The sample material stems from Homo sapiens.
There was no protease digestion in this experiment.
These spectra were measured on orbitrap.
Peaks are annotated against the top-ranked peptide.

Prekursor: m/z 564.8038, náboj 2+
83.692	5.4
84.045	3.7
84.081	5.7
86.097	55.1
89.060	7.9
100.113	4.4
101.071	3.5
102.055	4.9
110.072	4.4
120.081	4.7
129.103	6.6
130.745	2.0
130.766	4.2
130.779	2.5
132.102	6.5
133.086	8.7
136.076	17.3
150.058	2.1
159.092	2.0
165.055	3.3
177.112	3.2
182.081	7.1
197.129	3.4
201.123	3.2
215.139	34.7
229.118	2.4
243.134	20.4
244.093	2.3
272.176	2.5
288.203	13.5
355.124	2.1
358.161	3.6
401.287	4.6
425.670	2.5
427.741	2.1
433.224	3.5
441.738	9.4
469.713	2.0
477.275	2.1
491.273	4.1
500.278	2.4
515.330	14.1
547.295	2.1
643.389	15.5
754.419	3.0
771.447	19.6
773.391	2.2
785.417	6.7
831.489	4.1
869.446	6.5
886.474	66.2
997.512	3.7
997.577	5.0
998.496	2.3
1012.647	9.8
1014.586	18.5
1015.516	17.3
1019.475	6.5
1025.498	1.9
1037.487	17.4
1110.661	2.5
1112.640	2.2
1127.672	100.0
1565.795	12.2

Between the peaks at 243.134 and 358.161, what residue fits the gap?
The residue mass of aspartate (D) is 115.027, which matches the gap of 115.027.

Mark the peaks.
132.10 -> y1+; 288.20 -> y2+; 401.29 -> y3+; 515.33 -> y4+; 643.39 -> y5+; 771.45 -> y6+; 886.47 -> y7+; 1015.52 -> y8+; 243.13 -> b2+; 358.16 -> b3+; 997.51 -> b8+; 754.42 -> y6-NH3+; 869.45 -> y7-NH3+; 998.50 -> y8-NH3+; 215.14 -> a2+; 244.09 -> int DQ; 84.05 -> imm(E-H2O); 86.10 -> imm(L/I); 101.07 -> imm(Q); 102.06 -> imm(E)

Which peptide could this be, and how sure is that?
1. LEDQQNIRL - 99%

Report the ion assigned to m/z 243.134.
The ion at m/z 243.134 is b2+, corresponding to the first 2 residues (LE), charge 1+.

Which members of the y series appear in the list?
y1, y2, y3, y4, y5, y6, y7 and y8.

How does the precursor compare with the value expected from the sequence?
The computed m/z is 564.8040; the error is therefore -0.4 ppm.